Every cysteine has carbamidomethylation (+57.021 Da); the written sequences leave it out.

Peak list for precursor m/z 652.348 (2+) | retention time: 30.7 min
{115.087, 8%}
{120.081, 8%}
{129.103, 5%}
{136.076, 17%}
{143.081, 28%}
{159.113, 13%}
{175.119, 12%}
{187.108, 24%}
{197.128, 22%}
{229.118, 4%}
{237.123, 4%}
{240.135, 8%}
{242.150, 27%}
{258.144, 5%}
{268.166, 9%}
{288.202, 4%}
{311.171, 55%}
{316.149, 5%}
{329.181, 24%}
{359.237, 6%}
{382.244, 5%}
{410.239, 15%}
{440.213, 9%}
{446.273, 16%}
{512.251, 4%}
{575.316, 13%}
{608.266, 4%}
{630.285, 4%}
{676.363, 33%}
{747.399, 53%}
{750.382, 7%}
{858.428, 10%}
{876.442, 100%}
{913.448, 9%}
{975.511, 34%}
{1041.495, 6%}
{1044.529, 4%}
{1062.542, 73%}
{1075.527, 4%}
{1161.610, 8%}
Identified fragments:
y1 +R 175.119
y2 +L 288.202
y3 +A 359.237
y4 +S 446.273
y5 +E 575.316
y6 +T 676.363
y7 +A 747.399
y8 +E 876.442
y9 +V 975.511
y10 +S 1062.542
y11 +V 1161.610
b2 +AA 143.081
b3 +V 242.150
b4 +S 329.181
b9 858.428
y10-H2O 1044.529
b4-H2O 311.171
b5-H2O 410.239
a2 115.087
VS-CO internal 159.113
VS internal 187.108
VE internal 229.118
AVS-H2O internal 240.135
AVS internal 258.144
SVE internal 316.149
Match: AAVSVEATESALR (prob. 0.99)
Modifications: none | Formula: C54H94N16O21 | Intensity explained: 83% | Bonds covered: 11 of 12 | Protein match: Uncharacterized protein (PSYICH_LOCUS11707, A0A9P0GID7) | Residues: 215-227 | Protein's organism: Psylliodes chrysocephalus

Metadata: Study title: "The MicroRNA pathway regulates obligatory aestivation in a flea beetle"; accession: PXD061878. Sampled organism(s): Psylliodes chrysocephalus. The peptides result from digestion with trypsin. Note that the data were acquired on Q Exactive with HCD fragmentation.